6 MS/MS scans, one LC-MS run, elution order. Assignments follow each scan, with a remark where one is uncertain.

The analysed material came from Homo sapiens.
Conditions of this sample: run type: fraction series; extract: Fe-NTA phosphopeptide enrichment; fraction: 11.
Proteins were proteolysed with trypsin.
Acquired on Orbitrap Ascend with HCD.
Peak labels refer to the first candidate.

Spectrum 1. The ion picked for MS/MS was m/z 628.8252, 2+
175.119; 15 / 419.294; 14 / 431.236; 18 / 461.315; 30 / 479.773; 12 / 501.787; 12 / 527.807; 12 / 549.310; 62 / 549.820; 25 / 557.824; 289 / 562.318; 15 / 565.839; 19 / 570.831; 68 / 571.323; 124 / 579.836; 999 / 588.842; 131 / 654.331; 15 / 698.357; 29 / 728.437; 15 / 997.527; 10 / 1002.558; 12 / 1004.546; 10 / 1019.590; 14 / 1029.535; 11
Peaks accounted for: {"y1": 175.119, "y4": 431.236, "b1": 461.315, "precursor-H3PO4^2+": 579.836, "y7-H3PO4": 698.357, "b4-H3PO4": 728.437}
Rank 1: (tmtpro)-RPTS(ph)AQGR
Probability: 70%
Next best: (tmtpro)-RPT(ph)SAQGR - 20%
Protein: Enkurin domain-containing protein 1 (ENKD1, Q9H0I2); Organism: Homo sapiens

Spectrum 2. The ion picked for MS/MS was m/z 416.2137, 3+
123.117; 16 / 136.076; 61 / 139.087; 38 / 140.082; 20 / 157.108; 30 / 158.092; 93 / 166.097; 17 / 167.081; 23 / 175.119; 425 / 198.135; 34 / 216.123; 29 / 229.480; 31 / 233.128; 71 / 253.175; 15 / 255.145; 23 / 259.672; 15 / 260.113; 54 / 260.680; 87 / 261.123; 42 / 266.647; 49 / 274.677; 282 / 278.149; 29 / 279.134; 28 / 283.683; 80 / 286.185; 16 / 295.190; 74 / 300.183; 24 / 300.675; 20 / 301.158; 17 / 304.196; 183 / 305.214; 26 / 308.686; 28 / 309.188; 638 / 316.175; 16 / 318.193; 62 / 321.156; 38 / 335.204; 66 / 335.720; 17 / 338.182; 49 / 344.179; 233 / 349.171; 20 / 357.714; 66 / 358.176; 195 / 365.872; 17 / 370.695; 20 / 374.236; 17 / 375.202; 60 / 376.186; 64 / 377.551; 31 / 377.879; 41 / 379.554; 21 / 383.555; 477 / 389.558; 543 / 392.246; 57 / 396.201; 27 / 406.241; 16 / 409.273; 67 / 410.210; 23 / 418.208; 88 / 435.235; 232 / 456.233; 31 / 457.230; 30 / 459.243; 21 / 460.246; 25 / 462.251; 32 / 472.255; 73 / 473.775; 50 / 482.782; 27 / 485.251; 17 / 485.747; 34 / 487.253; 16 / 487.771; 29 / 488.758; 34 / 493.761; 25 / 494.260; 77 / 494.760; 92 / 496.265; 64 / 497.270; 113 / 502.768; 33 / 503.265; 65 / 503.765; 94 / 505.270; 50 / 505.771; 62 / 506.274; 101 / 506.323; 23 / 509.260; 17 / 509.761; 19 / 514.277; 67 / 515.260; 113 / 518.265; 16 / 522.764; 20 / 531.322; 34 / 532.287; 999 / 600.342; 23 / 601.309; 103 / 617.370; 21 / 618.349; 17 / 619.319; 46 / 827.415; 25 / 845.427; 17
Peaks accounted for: {"imm Y": 136.076, "y1-H2O": 157.108, "y1-NH3": 158.092, "y1": 175.119, "PY-CO internal": 233.128, "PY internal": 261.123, "y4^2+": 266.647, "b2^2+": 274.677, "y5-H3PO4^2+": 301.158, "whole tag": 305.214, "b3-H3PO4^2+": 309.188, "y2-NH3": 321.156, "y2": 338.182, "b3-H2O^2+": 349.171, "b4-H3PO4^2+": 357.714, "b3^2+": 358.176, "precursor-H3PO4^3+": 383.555, "b1": 392.246, "b5-H3PO4^2+": 406.241, "precursor-H2O^3+": 410.210, "y3-NH3": 418.208, "y3": 435.235, "b6-H3PO4^2+": 487.771, "y4-H2O": 514.277, "y4-NH3": 515.260, "b2-NH3": 531.322, "y4": 532.287, "y5-H3PO4": 601.309, "b3-H3PO4": 617.370}
Rank 1: (tmtpro)-SRS(ph)PPYR
Probability: 99%
Precursor mass error: +0.1 ppm; Protein: E3 ubiquitin-protein ligase RBBP6 (RBBP6, Q7Z6E9); Organism: Homo sapiens; Stretches of unproven order: none

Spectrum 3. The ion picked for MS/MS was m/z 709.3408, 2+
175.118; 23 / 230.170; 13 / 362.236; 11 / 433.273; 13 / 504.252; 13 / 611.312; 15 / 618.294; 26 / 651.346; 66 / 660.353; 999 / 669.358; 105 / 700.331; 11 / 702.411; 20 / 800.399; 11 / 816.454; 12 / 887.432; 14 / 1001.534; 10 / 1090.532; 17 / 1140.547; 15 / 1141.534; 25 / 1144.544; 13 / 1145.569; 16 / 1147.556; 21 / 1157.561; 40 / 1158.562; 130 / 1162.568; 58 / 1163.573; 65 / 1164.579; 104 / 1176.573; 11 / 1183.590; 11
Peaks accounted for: {"y1": 175.118, "b1": 362.236, "b2": 433.273, "y5": 504.252, "y6": 618.294, "precursor-H3PO4^2+": 660.353, "precursor-H2O^2+": 700.331, "b5-H3PO4": 702.411, "b6-H3PO4": 816.454, "y9-H3PO4": 887.432, "b8-H3PO4": 1001.534}
Rank 1: (tmtpro)-GASLS(ph)NGQGSR
Probability: 55%
Next best: (tmtpro)-GAS(ph)LSNGQGSR - 45%
Protein: Cytoplasmic protein NCK2 (NCK2, O43639); Organism: Homo sapiens

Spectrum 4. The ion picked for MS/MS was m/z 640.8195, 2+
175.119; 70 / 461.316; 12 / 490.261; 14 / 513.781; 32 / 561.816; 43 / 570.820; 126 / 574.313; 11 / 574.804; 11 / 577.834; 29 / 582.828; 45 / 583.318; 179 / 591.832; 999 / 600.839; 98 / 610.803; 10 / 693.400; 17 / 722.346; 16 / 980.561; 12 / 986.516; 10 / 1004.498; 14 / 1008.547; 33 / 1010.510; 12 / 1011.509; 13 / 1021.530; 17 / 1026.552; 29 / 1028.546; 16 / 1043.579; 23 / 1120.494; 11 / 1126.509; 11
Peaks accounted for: {"y1": 175.119, "b1": 461.316, "y4": 490.261, "precursor-H3PO4^2+": 591.832, "b3-H3PO4": 693.400, "y6-H3PO4": 722.346, "b6-H3PO4": 1008.547}
Rank 1: (tmtpro)-RYS(ph)VSER
Probability: 95%
Precursor mass error: -0.2 ppm; Stretches of unproven order: Y2-S3, V4-E6

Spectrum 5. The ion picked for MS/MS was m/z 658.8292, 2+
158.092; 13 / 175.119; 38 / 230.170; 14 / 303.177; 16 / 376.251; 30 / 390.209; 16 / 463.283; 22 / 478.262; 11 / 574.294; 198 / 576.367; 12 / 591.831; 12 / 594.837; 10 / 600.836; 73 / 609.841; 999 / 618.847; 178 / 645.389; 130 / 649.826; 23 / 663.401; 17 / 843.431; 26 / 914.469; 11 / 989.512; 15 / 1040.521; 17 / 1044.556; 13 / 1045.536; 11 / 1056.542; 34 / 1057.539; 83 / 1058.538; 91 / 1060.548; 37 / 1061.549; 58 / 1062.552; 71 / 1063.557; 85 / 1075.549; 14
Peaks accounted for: {"y1-NH3": 158.092, "y1": 175.119, "y3": 303.177, "b1": 376.251, "y4": 390.209, "b2": 463.283, "y6": 574.294, "b3": 576.367, "precursor-H3PO4^2+": 609.841, "b4-H3PO4": 645.389, "precursor-H2O^2+": 649.826, "y9-H3PO4": 843.431, "b9-H3PO4": 1044.556}
Rank 1: (tmtpro)-ASIS(ph)PSSGAR
Probability: 98%
Precursor mass error: -1.5 ppm; Protein: Zinc finger protein 101 (ZNF101, Q8IZC7); Organism: Homo sapiens; Stretches of unproven order: P5-S6, G8-A9

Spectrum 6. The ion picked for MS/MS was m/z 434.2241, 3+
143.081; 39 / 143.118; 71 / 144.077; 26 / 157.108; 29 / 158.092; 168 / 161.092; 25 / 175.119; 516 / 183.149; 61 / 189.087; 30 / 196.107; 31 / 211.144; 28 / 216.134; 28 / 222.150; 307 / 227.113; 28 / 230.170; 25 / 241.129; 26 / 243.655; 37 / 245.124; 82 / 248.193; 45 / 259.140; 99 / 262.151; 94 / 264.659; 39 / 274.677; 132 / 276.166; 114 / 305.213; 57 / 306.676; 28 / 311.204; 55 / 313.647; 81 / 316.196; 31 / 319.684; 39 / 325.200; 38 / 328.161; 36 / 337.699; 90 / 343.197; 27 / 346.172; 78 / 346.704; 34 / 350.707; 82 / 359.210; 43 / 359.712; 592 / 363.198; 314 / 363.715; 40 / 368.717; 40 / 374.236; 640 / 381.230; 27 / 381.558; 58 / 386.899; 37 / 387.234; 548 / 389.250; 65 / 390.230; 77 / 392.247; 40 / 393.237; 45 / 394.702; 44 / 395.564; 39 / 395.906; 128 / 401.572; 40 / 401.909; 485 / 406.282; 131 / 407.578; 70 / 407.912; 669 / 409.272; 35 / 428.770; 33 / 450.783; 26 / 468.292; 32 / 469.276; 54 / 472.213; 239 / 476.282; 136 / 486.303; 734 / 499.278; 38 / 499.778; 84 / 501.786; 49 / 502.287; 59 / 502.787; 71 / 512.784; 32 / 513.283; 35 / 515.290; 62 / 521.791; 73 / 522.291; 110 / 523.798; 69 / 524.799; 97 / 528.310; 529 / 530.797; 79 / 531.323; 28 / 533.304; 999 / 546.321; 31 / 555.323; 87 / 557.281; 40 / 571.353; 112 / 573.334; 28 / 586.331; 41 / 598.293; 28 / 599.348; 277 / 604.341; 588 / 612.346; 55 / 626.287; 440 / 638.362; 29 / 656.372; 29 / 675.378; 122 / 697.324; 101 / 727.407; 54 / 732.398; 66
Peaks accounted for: {"y1-H2O": 157.108, "y1-NH3": 158.092, "y1": 175.119, "y2-NH3": 245.124, "y2": 262.151, "whole tag": 305.213, "AGLT internal": 343.197, "y3-NH3": 346.172, "y3": 363.198, "b1": 472.213, "y4": 476.282, "y5-H2O": 515.290, "b3-H3PO4": 528.310, "y5": 533.304, "y6-H2O": 586.331, "a3": 598.293, "b4-H3PO4": 599.348, "y6": 604.341, "b3": 626.287, "y7": 675.378, "b4": 697.324, "b6-H3PO4": 727.407, "y8": 732.398}
Rank 1: (tmtpro)-S(ph)PGAAGLTSR
Probability: 99%
Precursor mass error: -0.3 ppm; Protein: HCLS1-binding protein 3 (HS1BP3, Q53T59); Organism: Homo sapiens; Stretches of unproven order: none